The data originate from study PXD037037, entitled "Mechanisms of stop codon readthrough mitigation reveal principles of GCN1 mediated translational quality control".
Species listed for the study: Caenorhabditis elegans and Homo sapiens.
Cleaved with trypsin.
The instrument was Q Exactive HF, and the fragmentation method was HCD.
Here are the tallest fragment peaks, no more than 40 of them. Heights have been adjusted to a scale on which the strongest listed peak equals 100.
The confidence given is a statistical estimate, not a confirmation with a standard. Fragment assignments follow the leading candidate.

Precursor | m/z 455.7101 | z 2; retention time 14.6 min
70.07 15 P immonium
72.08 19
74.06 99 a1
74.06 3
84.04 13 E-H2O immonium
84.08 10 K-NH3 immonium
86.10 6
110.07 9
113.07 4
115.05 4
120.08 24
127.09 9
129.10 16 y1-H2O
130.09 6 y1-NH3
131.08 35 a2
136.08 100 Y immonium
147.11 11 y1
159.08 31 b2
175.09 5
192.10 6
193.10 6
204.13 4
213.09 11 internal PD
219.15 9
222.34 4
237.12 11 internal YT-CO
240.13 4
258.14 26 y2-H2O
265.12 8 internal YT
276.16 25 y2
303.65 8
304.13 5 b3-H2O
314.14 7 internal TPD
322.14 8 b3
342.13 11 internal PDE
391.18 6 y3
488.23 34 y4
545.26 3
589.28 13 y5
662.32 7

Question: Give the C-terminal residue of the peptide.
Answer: Lysine (K).

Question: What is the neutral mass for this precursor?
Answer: From (m/z − 1.00728) × 2 we get 909.406 Da.

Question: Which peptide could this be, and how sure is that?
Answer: TGYTPDEK
Conf.: 0.99
Not ruled out: n/a

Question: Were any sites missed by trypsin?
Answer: None present.

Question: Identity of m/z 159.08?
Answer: m/z 159.08, ion b2, the first 2 residues (TG), charge 1+.

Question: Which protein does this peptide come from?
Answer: NADH dehydrogenase [ubiquinone] 1 beta subcomplex subunit 6 (NDUFB6, O95139, Homo sapiens), residues 2 to 9.

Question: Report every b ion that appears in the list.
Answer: b2 and b3.